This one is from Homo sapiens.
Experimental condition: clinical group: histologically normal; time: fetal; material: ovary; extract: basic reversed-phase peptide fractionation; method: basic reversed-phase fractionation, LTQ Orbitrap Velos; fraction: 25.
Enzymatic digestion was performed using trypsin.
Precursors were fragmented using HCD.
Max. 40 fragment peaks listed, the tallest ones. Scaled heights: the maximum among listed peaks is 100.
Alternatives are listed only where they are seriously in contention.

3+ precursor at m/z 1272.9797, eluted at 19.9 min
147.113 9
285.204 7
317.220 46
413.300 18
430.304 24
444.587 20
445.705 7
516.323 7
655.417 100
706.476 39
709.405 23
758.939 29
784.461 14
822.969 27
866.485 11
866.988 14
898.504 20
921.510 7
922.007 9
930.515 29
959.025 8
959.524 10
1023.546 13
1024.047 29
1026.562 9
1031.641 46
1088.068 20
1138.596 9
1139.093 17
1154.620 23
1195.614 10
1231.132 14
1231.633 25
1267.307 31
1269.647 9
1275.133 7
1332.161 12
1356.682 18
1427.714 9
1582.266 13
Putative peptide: KRKPPVPLDWAEVQSQGEETNASDQQNEPQLGLK
Conf.: 99%
Next best: n/a
Modifications: none
Chemical formula: C164H262N48O57
Calculated mass: 3815.9078 Da
Mass error: +2.5 ppm
Backbone bonds with an ion: 24 of 33
Precursor neutral mass: 3815.917 Da
Matched peaks: 147.113 -> y1 | 285.204 -> b2 | 317.220 -> y3 | 413.300 -> b3 | 430.304 -> y4 | 516.323 -> b9++ | 655.417 -> y6 | 706.476 -> b6 | 709.405 -> b12++ | 758.939 -> b13++ | 784.461 -> y7 | 822.969 -> b14++ | 866.485 -> b15++ | 866.988 -> b15++ iso1 | 898.504 -> y8 | 921.510 -> b16-H2O++ | 922.007 -> b16-NH3++ | 930.515 -> b16++ | 959.025 -> b17++ | 959.524 -> b17++ iso1 | 1023.546 -> b18++ | 1024.047 -> b18++ iso1 | 1026.562 -> y9 | 1031.641 -> b9 | 1088.068 -> b19++ | 1138.596 -> b20++ | 1139.093 -> b20++ iso1 | 1154.620 -> y10 | 1195.614 -> b21++ | 1231.132 -> b22++ | 1231.633 -> b22++ iso1 | 1267.307 -> precursor-NH3+++ | 1269.647 -> y11 | 1332.161 -> b24++ | 1356.682 -> y12 | 1427.714 -> y13